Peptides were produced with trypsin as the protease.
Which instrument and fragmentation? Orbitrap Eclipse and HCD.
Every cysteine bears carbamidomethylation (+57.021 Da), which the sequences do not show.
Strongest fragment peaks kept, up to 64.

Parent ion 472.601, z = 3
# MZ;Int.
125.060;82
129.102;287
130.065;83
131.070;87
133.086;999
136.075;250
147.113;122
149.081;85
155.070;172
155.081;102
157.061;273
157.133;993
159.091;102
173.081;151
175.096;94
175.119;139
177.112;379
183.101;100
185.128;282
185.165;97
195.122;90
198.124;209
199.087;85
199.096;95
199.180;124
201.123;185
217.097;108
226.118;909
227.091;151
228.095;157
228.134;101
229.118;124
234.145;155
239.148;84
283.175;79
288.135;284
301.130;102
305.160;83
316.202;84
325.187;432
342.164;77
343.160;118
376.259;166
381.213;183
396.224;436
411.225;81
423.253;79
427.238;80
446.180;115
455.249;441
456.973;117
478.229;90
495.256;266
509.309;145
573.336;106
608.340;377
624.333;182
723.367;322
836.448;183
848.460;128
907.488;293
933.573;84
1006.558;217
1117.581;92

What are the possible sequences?
1. AIPQVALDLNFSK | 99%

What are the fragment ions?
| m/z | ion |
|---|---|
| 129.102 | y1-H2O |
| 147.113 | y1 |
| 157.133 | a2 |
| 185.128 | b2 |
| 234.145 | y2 |
| 325.187 | internal-PQV |
| 343.160 | internal-DLN |
| 381.213 | y3 |
| 396.224 | internal-PQVA |
| 411.225 | y11^3+ |
| 478.229 | y4-NH3 |
| 495.256 | y4 |
| 509.309 | b5 |
| 608.340 | y5 |
| 624.333 | internal-PQVALD |
| 723.367 | y6 |
| 836.448 | y7 |
| 907.488 | y8 |
| 1006.558 | y9 |
| 1117.581 | y10-NH3 |